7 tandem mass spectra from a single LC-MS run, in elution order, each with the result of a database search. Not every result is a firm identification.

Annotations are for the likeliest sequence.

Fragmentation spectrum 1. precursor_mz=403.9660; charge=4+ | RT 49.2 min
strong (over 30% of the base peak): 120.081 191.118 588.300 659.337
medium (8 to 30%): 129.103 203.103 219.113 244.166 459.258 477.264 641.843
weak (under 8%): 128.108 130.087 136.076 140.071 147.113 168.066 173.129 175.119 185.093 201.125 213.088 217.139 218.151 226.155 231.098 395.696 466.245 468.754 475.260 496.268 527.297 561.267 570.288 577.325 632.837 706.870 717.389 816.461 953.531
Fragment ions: 147.11: y1, 218.15: y2, 475.26: y4, 717.39: y6, 816.46: y7, 953.53: y8, 477.26: y8++, 577.33: y10++, 641.84: y11++, 201.13: b2, 659.34: b6, 129.10: y1-H2O, 130.09: y1-NH3, 468.75: y8-NH3++, 632.84: y11-H2O++, 173.13: a2
Peptide matches:
- VTEETVHVNKQEAK at M+1 (secure, 99%)
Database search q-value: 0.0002
Measured neutral mass: 1611.835 Da (M+1 peak)

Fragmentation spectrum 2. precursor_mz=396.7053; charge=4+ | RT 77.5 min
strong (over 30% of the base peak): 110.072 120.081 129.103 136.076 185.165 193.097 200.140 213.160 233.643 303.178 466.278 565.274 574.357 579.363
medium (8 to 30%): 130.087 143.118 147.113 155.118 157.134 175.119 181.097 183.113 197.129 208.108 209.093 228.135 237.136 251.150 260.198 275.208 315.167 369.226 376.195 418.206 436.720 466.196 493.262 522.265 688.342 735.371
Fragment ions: 147.11: y1, 275.21: y2, 735.37: y6, 436.72: y7++, 493.26: y8++, 129.10: y1-H2O, 130.09: y1-NH3, 208.11: b2-H2O, 209.09: b2-NH3, 466.20: b4-H2O, 522.27: b9-H2O++, 110.07: Imm-H
Peptide matches:
- QPEEIIHVDMDKK at M+2 (probable, 90%)
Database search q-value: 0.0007
From protein: Serine/threonine-protein kinase ATR (Atr, Q9JKK8)
Protein's organism: Mus musculus
Measured neutral mass: 1582.792 Da (M+2 peak)

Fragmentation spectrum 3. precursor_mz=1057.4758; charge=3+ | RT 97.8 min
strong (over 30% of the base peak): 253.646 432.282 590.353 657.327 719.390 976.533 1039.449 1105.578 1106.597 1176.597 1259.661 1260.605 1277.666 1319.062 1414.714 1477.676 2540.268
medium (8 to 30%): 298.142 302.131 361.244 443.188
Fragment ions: 361.24: y3, 432.28: y4, 590.35: y6, 719.39: y7, 976.53: y10, 1105.58: y11, 1176.60: y12, 1277.67: y13, 1259.66: y13-H2O, 298.14: b3-H2O, 443.19: int AENQ
Peptide matches:
- EVSENM[+15.9949]EAEAENQAESQTAEGTVESAATIK at M+1 (probable, 85%)
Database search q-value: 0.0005
From protein: Nuclear autoantigenic sperm protein (Nasp, Q99MD9)
Protein's organism: Mus musculus
Measured neutral mass: 3169.406 Da (M+1 peak)

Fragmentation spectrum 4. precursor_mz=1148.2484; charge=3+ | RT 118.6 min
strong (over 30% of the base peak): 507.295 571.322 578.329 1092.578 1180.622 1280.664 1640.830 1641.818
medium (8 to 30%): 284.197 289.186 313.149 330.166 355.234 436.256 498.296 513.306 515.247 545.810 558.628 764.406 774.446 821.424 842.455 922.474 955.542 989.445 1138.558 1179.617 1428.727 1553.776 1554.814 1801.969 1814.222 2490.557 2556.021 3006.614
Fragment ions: 289.19: y3, 436.26: y4, 507.30: y5, 578.33: y6, 764.41: y7, 821.42: y8, 922.47: y9, 1092.58: y11, 1179.62: y12, 1280.66: y13, 1553.78: y16, 1640.83: y17, 330.17: b3, 842.46: b8, 955.54: b9, 1180.62: y12 iso1
Peptide matches:
- TEVKPSTVISGNSSSNNVSSSVTSGLTGWAAFAAK at M+1 (favoured, 80%)
Measured neutral mass: 3441.723 Da (M+1 peak)

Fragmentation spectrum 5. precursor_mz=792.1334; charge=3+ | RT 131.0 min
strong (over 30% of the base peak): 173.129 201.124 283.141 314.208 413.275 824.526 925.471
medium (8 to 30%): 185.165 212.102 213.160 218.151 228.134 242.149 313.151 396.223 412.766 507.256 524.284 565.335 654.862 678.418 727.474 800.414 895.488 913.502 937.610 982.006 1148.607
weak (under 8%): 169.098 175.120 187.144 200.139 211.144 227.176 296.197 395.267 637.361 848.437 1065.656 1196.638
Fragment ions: 187.14: y3++, 727.47: y7, 824.53: y8, 412.77: y8++, 937.61: y9, 800.41: b8, 913.50: b9, 895.49: b9-H2O, 228.13: a3, 283.14: int PAN, 296.20: int TVL-H2O, 314.21: int TVL, 396.22: int LPAN, 524.28: int PANLQ, 565.34: int PPGTVL
Peptide matches:
- TPGTTTIQLPANLQLPPGTVLIK at M+1 (probable, 90%)
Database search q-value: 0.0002
From protein: Transcription initiation factor TFIID subunit 4B (Taf4b, G5E8Z2)
Protein's organism: Mus musculus
Measured neutral mass: 2373.378 Da (M+1 peak)

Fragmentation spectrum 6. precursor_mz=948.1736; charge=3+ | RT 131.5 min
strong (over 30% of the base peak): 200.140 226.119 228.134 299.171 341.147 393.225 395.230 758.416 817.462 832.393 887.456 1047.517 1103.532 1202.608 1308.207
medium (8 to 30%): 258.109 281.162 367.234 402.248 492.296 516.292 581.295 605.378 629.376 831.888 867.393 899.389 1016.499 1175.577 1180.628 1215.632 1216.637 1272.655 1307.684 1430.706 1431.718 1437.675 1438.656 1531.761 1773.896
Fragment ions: 402.25: y3, 516.29: y4, 629.38: y5, 758.42: y6, 887.46: y7, 1016.50: y8, 1103.53: y9, 1202.61: y10, 1430.71: y12, 1531.76: y13, 1773.90: y15, 1215.63: y21++, 1307.68: y23++, 228.13: b2, 299.17: b3, 281.16: b3-H2O, 395.23: b4-NH3, 581.30: b6-NH3, 200.14: a2, 1431.72: y12 iso1
Peptide matches:
- QVALADMILINKTDLVSEEELNNLR at M+1 (secure, 99%)
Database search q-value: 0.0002
From protein: Zinc-regulated GTPase metalloprotein activator 1 (Zng1, Q8VEH6)
Protein's organism: Mus musculus
Measured neutral mass: 2841.499 Da (M+1 peak)

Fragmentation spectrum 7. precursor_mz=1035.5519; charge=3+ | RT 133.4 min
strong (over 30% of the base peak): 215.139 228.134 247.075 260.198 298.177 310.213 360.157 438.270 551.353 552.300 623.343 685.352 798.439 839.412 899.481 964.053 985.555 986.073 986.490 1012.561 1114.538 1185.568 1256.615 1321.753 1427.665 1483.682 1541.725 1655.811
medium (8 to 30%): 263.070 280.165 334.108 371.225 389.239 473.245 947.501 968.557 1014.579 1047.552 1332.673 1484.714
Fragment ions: 260.20: y2, 389.24: y3, 552.30: y4, 623.34: y5, 839.41: y7, 986.49: y8, 1114.54: y9, 1185.57: y10, 1256.62: y11, 1427.67: y13, 1541.73: y14, 215.14: b2, 899.48: b9, 1012.56: b10, 1321.75: b13, 371.23: y3-H2O, 228.13: int VQ, 280.17: int TPV-H2O, 298.18: int TPV, 310.21: int VLP, 438.27: int PIVQ, 551.35: int PIVQI
Peptide matches:
- ITPVTSSNVLPIVQINGNAAQFSEAYELK at M+1 (probable, 90%)
- ITPVTSSNVLPIVQIN[+0.9840]GNAAQFSEAYELK (outside chance, 5%)
The 1 Da shift has two readings: isotope or deamidation.
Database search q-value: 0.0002
From protein: Ribosomal protein S6 kinase alpha-6 (Rps6ka6, Q7TPS0)
Protein's organism: Mus musculus
Measured neutral mass: 3103.634 Da (M+1 peak)

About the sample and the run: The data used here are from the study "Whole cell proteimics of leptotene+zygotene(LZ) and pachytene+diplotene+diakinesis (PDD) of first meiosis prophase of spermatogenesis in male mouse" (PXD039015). Sample: Mus musculus. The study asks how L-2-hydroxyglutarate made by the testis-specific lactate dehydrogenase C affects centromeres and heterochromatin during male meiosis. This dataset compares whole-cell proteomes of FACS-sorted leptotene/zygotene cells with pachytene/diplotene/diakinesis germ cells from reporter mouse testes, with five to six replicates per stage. Proteins were proteolysed with trypsin. Which instrument and fragmentation? Q Exactive Plus and HCD.